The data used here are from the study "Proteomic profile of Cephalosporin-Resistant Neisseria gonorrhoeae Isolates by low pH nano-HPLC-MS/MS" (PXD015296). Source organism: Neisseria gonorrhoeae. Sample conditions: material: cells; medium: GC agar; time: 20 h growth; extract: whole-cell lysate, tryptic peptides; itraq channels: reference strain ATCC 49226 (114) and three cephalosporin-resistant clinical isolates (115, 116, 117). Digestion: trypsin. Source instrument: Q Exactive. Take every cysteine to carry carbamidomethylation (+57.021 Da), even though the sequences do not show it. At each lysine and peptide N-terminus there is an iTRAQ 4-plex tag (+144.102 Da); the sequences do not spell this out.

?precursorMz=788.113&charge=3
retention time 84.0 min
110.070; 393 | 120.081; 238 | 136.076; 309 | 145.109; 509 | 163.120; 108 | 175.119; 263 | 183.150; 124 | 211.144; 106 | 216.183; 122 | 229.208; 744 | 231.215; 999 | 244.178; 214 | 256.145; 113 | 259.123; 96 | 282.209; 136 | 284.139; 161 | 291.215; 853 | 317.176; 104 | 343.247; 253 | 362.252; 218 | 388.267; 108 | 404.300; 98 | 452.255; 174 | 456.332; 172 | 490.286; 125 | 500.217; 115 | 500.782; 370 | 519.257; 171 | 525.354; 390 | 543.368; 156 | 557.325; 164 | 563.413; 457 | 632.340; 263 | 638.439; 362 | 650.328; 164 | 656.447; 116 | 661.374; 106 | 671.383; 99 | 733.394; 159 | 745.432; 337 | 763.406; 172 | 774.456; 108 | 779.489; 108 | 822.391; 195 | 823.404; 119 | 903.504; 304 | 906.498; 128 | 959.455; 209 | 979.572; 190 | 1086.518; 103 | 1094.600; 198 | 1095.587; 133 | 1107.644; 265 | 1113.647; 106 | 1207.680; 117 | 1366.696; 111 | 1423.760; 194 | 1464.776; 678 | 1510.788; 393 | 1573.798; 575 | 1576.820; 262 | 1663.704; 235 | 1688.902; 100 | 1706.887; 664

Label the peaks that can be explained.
[(291.22, "y1 +K"), (563.41, "y2 +K"), (282.21, "y2^2+"), (779.49, "y4 +TD"), (979.57, "y6 +AE"), (490.29, "y6^2+"), (1094.60, "y7 +N[Deamidated]"), (1207.68, "y8 +I"), (1423.76, "y10 +SE"), (1706.89, "y12 +PW"), (244.18, "b1 +V"), (343.25, "b2 +V"), (456.33, "b3 +L"), (543.37, "b4 +S"), (656.45, "b5 +L"), (525.35, "b4-H2O"), (638.44, "b5-H2O"), (216.18, "a1"), (500.22, "int PWSE"), (145.11, "intact tag")]

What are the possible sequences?
VVLSLPWSEIN[Deamidated]AETDKK - very strong

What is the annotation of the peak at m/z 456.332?
The peak at m/z 456.332 comes from b3, that is, the first 3 residues (VVL), charge 1+.

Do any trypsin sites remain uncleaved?
Yes; the enzyme missed 1, after K16.

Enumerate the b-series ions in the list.
b1, b2, b3, b4 and b5.